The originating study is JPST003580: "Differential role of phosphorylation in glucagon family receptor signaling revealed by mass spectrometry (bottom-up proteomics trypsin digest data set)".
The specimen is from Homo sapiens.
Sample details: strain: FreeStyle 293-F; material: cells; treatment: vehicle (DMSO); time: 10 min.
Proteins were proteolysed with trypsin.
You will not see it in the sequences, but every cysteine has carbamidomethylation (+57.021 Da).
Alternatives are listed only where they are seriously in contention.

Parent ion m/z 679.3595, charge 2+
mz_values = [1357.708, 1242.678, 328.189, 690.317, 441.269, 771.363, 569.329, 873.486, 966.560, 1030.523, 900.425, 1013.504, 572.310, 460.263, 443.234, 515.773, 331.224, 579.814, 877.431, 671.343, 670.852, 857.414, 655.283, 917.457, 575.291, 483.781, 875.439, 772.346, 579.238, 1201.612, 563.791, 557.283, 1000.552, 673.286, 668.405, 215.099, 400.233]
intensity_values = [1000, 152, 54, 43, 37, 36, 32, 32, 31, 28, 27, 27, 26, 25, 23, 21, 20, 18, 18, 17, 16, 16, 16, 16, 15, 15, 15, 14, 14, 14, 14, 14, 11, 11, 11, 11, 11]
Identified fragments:
b2: 215.099
b3: 328.189
y2: 331.224
b4: 441.269
y3-NH3: 443.234
y3: 460.263
y8(2+): 515.773
y4-H2O: 557.283
y9-NH3(2+): 563.791
b5: 569.329
y9(2+): 572.310
y4: 575.291
b6: 668.405
p-NH3(2+): 670.852
y5-NH3: 673.286
y5: 690.317
y6-H2O: 771.363
y6-NH3: 772.346
y7-NH3: 900.425
y7: 917.457
y8-NH3: 1013.504
y8: 1030.523
y10: 1242.678
p: 1357.708
Candidate peptides: {"DVLLQVDDERR": "confident, 99%"}
Mass error: +3.5 ppm | Matched intensity: 88% | Cleavages seen: 9 of 10 | From protein: Myosin-9 (MYH9, P35579) | Position in protein: 1846-1856 | Residues whose order the peaks leave open: none